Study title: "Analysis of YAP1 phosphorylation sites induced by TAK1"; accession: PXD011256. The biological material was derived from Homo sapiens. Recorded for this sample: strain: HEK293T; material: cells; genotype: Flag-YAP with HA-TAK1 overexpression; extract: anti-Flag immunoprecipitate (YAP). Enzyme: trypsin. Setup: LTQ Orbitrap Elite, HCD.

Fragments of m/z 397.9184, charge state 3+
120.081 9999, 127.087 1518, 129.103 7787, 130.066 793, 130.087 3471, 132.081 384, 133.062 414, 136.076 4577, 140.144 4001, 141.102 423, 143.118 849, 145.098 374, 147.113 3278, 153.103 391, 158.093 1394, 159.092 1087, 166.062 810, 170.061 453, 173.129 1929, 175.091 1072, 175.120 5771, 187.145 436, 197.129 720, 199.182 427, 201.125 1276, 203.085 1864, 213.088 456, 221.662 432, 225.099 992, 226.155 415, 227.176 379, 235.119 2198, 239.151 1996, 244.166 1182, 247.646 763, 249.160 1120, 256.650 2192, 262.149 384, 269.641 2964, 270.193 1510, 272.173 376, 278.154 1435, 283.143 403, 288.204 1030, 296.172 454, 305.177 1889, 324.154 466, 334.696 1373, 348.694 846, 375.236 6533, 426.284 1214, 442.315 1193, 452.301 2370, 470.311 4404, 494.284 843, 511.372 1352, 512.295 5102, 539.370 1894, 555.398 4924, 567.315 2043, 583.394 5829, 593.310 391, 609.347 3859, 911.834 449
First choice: VRLTLPHSIR (99%)
PTMs: none
Chemical formula: C53H94N18O13
Calculated monoisotopic mass: 1190.7248 Da
Error: +7.2 ppm
Bonds covered: 6 of 9
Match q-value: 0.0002
Protein: Ribosomal L1 domain-containing protein 1 (RSL1D1, O76021)
Residues: 80-89
Residues the ladder does not order: V1-T4
Fragment annotation: 175.120 y1; 288.204 y2; 375.236 y3; 512.295 y4; 256.650 y4²⁺; 609.347 y5; 305.177 y5²⁺; 470.311 b4; 583.394 b5; 158.093 y1-NH3; 270.193 y2-H2O; 494.284 y4-H2O; 247.646 y4-H2O²⁺; 296.172 y5-H2O²⁺; 239.151 b2-NH3; 452.301 b4-H2O; 442.315 a4; 555.398 a5